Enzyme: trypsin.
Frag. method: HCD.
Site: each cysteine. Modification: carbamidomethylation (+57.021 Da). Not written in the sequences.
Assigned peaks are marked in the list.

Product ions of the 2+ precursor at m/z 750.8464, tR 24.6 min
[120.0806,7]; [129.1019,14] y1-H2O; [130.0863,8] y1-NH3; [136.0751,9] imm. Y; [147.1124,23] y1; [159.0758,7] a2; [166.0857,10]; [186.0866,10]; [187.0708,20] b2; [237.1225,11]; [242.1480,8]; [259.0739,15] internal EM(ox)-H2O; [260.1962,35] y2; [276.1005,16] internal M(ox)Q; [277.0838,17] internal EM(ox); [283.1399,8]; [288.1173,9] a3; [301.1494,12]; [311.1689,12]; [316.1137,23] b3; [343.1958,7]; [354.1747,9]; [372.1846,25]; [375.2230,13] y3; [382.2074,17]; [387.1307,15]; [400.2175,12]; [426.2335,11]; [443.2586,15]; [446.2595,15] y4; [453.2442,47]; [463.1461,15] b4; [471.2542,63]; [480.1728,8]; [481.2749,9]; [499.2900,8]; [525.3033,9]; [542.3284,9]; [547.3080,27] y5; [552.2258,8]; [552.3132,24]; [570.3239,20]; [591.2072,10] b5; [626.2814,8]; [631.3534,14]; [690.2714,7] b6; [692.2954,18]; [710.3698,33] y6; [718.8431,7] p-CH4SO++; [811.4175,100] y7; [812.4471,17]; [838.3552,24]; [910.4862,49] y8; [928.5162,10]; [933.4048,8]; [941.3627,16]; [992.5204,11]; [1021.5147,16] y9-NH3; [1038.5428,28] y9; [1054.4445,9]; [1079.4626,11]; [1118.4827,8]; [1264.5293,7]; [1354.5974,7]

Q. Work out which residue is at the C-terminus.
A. Lysine, K.

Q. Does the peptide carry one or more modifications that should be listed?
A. Yes. To be listed: oxidation on M4.

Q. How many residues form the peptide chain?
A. A total of 13 residues.

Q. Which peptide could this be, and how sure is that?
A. {"ADEM(ox)QVTYTADIK": "99%"}

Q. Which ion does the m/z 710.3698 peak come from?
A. m/z 710.3698 = y6; the last 6 residues (YTADIK), charge 1+.